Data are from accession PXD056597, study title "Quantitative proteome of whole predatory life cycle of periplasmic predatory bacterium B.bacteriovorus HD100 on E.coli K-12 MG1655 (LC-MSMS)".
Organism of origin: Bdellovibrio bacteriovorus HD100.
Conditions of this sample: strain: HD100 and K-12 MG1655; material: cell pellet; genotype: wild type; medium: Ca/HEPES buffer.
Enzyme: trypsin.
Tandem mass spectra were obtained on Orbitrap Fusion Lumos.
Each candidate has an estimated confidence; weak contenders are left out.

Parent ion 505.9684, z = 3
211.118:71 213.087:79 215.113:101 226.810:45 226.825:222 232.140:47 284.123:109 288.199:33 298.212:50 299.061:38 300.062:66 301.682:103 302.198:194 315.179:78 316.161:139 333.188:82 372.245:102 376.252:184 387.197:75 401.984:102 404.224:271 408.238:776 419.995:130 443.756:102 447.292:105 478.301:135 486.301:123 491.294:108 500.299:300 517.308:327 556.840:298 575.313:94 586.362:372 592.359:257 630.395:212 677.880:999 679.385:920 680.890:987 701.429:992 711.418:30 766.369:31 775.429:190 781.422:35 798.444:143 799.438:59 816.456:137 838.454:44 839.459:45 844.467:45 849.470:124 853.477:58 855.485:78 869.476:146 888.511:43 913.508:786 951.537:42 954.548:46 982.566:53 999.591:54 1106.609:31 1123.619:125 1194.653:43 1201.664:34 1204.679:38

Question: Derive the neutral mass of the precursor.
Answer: First m/z − 1.00728, then × 3: 1514.883 Da.

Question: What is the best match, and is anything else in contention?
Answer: [TMTpro]-AARPDAIIATGR (confident)

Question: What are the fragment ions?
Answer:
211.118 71 ?
213.087 79 internal-PD
215.113 101 y_2-NH3+
226.810 45 ?
226.825 222 ?
232.140 47 y_2+
284.123 109 internal-PDA
288.199 33 ?
298.212 50 internal-AII
299.061 38 ?
300.062 66 ?
301.682 103 ?
302.198 194 b_3++
315.179 78 y_3-H2O+
316.161 139 y_3-NH3+
333.188 82 y_3+
372.245 102 ?
376.252 184 b_1+
387.197 75 y_4-NH3+
401.984 102 ?
404.224 271 y_4+
408.238 776 b_5++
419.995 130 ?
443.756 102 b_6++
447.292 105 b_2+
478.301 135 ?
486.301 123 ?
491.294 108 b_7-H2O++
500.299 300 b_7++
517.308 327 y_5+
556.840 298 b_8++
575.313 94 ?
586.362 372 b_3-NH3+
592.359 257 b_9++
630.395 212 y_6+
677.880 999 ?
679.385 920 ?
680.890 987 ?
701.429 992 y_7+
711.418 30 ?
766.369 31 ?
775.429 190 ?
781.422 35 ?
798.444 143 b_5-NH3+
799.438 59 ?
816.456 137 y_8+
838.454 44 ?
839.459 45 ?
844.467 45 ?
849.470 124 ?
853.477 58 ?
855.485 78 ?
869.476 146 b_6-NH3+
888.511 43 ?
913.508 786 y_9+
951.537 42 ?
954.548 46 ?
982.566 53 b_7-NH3+
999.591 54 b_7+
1106.609 31 ?
1123.619 125 y_11-NH3+
1194.653 43 ?
1201.664 34 ?
1204.679 38 ?

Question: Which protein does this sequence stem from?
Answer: NAD-binding malic protein (AZI86_14800, A0A150WKC2), residues 307 to 318; it is shared, with other genes numbering 3.

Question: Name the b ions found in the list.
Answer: b1, b2, b3, b5, b6, b7, b8 and b9.